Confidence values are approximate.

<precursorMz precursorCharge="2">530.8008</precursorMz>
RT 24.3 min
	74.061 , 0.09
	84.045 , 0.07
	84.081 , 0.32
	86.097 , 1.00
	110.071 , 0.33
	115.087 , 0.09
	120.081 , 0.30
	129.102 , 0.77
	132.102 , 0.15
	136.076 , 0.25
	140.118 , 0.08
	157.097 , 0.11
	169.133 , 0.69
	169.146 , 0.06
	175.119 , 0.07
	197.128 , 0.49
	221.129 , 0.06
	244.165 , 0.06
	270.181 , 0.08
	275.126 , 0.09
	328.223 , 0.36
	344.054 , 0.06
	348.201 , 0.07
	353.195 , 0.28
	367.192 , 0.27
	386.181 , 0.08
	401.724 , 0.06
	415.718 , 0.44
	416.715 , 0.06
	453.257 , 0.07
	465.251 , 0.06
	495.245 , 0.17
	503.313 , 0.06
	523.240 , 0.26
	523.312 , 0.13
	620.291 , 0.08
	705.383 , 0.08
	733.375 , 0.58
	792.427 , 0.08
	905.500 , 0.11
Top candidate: FTHHPLPVL
Match confidence: 0.98
Not ruled out: none
PTMs: none | Molecular formula: C52H77N13O11 | Monoisotopic mass: 1059.5866 Da | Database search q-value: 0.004 | Protein: Nuclear factor 1 X-type (NFIX, Q14938) | Organism: Homo sapiens
Peak annotations:
	74.061 , 0.09 "imm. T"
	84.045 , 0.07 "?"
	84.081 , 0.32 "?"
	86.097 , 1.00 "imm. L/I"
	110.071 , 0.33 "imm. H"
	115.087 , 0.09 "?"
	120.081 , 0.30 "imm. F"
	129.102 , 0.77 "?"
	132.102 , 0.15 "y1+"
	136.076 , 0.25 "?"
	140.118 , 0.08 "?"
	157.097 , 0.11 "?"
	169.133 , 0.69 "PV-CO internal"
	169.146 , 0.06 "?"
	175.119 , 0.07 "?"
	197.128 , 0.49 "PV internal"
	221.129 , 0.06 "a2+"
	244.165 , 0.06 "?"
	270.181 , 0.08 "?"
	275.126 , 0.09 "HH internal"
	328.223 , 0.36 "y3+"
	344.054 , 0.06 "?"
	348.201 , 0.07 "HPL internal"
	353.195 , 0.28 "?"
	367.192 , 0.27 "b6++"
	386.181 , 0.08 "b3+"
	401.724 , 0.06 "?"
	415.718 , 0.44 "b7++"
	416.715 , 0.06 "?"
	453.257 , 0.07 "?"
	465.251 , 0.06 "b8++"
	495.245 , 0.17 "a4+"
	503.313 , 0.06 "?"
	523.240 , 0.26 "b4+"
	523.312 , 0.13 "?"
	620.291 , 0.08 "b5+"
	705.383 , 0.08 "a6+"
	733.375 , 0.58 "b6+"
	792.427 , 0.08 "?"
	905.500 , 0.11 "?"

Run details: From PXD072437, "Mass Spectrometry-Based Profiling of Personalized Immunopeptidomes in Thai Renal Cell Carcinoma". Sample origin: Homo sapiens. Immunopeptidomes of renal cell carcinoma tumours from 13 patients were profiled to find tumour-specific HLA class I ligands and neoantigens. Patient exome sequencing gave personalised protein databases. Peptides were identified by database search and de novo sequencing, and each tumour's peptides were fractionated and run as a fraction series. Tissue pulverised and lysed; HLA class I complexes immunopurified with W6/32 antibody on Protein G; peptides eluted in 10% acetic acid; offline RP-HPLC into 11 pooled fractions; nano LC-MS/MS on Q Exactive, label-free. The sample: material: kidney tumour tissue; clinical group: renal cell carcinoma; extract: HLA class I immunopeptides (W6/32 immunoprecipitation); fraction: 4. These peptides were analyzed without prior protease digestion. The instrument used was Q Exactive HF.